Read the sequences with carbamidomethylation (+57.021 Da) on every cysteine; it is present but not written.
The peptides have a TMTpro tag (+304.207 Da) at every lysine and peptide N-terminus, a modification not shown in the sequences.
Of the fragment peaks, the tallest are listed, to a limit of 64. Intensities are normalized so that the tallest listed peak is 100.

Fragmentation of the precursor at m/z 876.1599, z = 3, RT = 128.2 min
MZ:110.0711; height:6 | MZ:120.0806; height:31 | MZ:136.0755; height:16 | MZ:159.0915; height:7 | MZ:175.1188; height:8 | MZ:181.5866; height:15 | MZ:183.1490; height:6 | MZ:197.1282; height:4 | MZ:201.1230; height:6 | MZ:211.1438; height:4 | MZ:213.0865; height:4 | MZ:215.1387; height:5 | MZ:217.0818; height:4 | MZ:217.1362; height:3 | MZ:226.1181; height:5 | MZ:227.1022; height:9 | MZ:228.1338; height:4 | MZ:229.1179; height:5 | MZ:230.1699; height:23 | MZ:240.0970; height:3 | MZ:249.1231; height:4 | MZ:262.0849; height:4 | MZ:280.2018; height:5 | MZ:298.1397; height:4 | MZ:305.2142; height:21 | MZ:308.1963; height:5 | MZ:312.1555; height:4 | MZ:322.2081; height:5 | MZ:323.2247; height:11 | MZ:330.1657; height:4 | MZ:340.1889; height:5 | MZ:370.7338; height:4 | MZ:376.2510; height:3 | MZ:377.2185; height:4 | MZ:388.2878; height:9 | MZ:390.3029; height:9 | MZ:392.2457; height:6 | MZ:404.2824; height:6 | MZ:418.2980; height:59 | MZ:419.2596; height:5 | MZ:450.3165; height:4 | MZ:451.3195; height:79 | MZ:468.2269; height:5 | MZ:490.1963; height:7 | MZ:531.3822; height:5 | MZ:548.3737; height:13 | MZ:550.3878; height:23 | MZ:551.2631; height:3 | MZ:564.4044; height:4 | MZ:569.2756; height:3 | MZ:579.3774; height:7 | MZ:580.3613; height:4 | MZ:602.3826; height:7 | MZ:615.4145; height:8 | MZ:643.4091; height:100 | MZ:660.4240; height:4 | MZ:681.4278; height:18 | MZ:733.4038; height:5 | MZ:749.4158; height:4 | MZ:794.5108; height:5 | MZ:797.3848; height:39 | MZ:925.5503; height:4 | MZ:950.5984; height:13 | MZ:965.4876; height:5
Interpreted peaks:
| m/z | ion |
|---|---|
| 451.32 | y1 |
| 550.39 | y2 |
| 681.43 | y3 |
| 794.51 | y4 |
| 925.55 | y5 |
| 418.30 | b1 |
| 643.41 | b3 |
| 950.60 | b6 |
| 390.30 | a1 |
| 615.41 | a3 |
| 183.15 | PI-CO internal |
| 197.13 | TI-H2O internal |
| 201.12 | ID-CO internal |
| 211.14 | PI internal |
| 215.14 | TI internal |
| 226.12 | PQ internal |
| 229.12 | ID internal |
| 262.08 | CT internal |
| 308.20 | PPI internal |
| 312.16 | TID-H2O internal |
| 330.17 | TID internal |
| 468.23 | PPIC internal |
| 490.20 | CTID internal |
| 569.28 | PPICT internal |
| 136.08 | imm(Y) |
| 305.21 | whole tag |
Rank 1: LPQPPICTIDVYMIMVK
Confidence: 0.99
PTMs: only the fixed ones
Molecular formula: C108[13C]14H202N22[15N]4O30S3
Precursor error: -0.6 ppm
Matched intensity: 59%

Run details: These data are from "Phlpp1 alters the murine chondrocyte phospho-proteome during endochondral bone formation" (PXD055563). Origin (species): Mus musculus. Conditions of this sample: material: chondrocytes; extract: total protein (unenriched); fraction: 08. Proteins were proteolysed with trypsin. The instrument used was Orbitrap Fusion Lumos.